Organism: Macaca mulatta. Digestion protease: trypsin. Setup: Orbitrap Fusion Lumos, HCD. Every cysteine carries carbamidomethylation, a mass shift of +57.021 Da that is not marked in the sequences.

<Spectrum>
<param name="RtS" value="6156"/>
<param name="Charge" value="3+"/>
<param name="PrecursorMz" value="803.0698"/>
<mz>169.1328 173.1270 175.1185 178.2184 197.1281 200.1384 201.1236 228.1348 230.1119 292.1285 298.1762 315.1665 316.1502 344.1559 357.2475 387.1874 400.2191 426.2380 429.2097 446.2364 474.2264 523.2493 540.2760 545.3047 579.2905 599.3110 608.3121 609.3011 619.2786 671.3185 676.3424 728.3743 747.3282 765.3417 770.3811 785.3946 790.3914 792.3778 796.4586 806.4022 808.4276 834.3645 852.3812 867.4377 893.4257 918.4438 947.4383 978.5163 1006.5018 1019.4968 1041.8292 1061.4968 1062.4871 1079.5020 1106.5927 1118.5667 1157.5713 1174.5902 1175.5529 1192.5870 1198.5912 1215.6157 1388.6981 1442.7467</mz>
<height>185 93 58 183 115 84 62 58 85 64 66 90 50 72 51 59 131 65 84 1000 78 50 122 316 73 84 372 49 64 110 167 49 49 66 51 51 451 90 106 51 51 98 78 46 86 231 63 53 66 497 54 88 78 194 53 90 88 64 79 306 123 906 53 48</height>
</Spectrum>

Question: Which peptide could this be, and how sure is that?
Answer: LSDASYQSINIPVTQNMVPSSR
Probability correct: 99%
Other possibilities: -

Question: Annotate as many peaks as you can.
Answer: 169.1328: internal-PV-28, 173.1270: a2, 175.1185: y1, 197.1281: internal-PV, 200.1384: internal-IN-28, 201.1236: b2, 228.1348: internal-IN, 230.1119: internal-TQ, 292.1285: internal-YQ, 298.1762: internal-PVT, 315.1665: internal-SIN, 316.1502: b3, 344.1559: internal-TQN, 387.1874: b4, 426.2380: internal-PVTQ, 429.2097: y4-17, 446.2364: y4, 540.2760: internal-PVTQN, 545.3047: y5, 599.3110: y11-18^2, 608.3121: y11^2, 619.2786: b6-18, 671.3185: internal-PVTQNM, 676.3424: y6, 747.3282: b7-18, 765.3417: b7, 790.3914: y7, 834.3645: b8-18, 852.3812: b8, 918.4438: y8, 947.4383: b9-18, 1019.4968: y9, 1061.4968: b10-18, 1079.5020: b10, 1118.5667: y10, 1175.5529: b11-17, 1192.5870: b11, 1198.5912: y11-17, 1215.6157: y11, 1388.6981: b13, 1442.7467: y13

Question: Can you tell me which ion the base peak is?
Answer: Peak m/z 446.2364 -> y4: the last 4 residues (PSSR), charge 1+.

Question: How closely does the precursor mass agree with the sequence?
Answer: The calculated value is m/z 803.0689, and the resulting error is +1.1 ppm.

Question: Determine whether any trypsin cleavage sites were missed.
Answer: The peptide contains none.